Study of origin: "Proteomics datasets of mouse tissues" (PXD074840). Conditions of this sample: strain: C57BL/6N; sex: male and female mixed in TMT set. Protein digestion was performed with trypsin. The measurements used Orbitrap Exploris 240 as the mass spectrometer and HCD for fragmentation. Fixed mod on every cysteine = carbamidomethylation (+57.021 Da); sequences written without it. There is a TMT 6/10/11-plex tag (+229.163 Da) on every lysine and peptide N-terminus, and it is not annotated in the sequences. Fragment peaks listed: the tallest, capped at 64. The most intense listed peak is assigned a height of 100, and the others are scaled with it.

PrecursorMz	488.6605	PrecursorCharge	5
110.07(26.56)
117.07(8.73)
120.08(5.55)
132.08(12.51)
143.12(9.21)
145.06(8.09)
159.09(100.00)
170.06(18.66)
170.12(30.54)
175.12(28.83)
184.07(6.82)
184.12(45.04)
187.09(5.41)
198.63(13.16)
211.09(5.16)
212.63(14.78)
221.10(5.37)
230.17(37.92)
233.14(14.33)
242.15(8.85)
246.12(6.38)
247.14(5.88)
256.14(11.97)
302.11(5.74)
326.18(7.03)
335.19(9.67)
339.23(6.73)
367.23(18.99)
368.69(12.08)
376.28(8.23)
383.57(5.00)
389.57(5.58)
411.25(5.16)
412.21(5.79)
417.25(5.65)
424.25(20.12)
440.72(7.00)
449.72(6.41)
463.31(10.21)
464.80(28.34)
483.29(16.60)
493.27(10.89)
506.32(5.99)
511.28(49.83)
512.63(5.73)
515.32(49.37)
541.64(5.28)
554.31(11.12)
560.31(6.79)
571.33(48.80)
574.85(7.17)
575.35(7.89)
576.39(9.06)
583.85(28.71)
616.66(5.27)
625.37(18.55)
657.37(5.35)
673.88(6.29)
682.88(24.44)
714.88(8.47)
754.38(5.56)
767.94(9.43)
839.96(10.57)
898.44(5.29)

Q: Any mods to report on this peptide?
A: Yes (oxidation on M10).

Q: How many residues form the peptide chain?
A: 17 amino acid residues.

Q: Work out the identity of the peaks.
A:
- 175.12: y_1
- 571.33: y_4
- 464.80: y_5(2+)
- 515.32: y_6(2+)
- 583.85: y_7(2+)
- 389.57: y_7(3+)
- 657.37: y_8(2+)
- 714.88: y_9(2+)
- 367.23: b_1
- 184.12: b_1(2+)
- 424.25: b_2
- 212.63: b_2(2+)
- 511.28: b_3
- 256.14: b_3(2+)
- 754.38: b_5
- 898.44: b_7
- 449.72: b_7(2+)
- 554.31: y_4-17
- 506.32: y_6-18(2+)
- 574.85: y_7-18(2+)
- 625.37: y_8-64(2+)
- 682.88: y_9-64(2+)
- 493.27: b_3-18
- 247.14: b_3-18(2+)
- 368.69: b_5-18(2+)
- 412.21: b_6-18(2+)
- 440.72: b_7-18(2+)
- 339.23: a_1
- 483.29: a_3
- 117.07: int(GS-28)
- 145.06: int(GS)
- 110.07: imm(H)
- 159.09: imm(W)
- 230.17: intact tag
- 575.35: y_7-18(2+)+i

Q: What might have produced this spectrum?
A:
  HGSWGSGLDM(ox)HTKPWIR, probability 99%

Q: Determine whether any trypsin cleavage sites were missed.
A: No, none.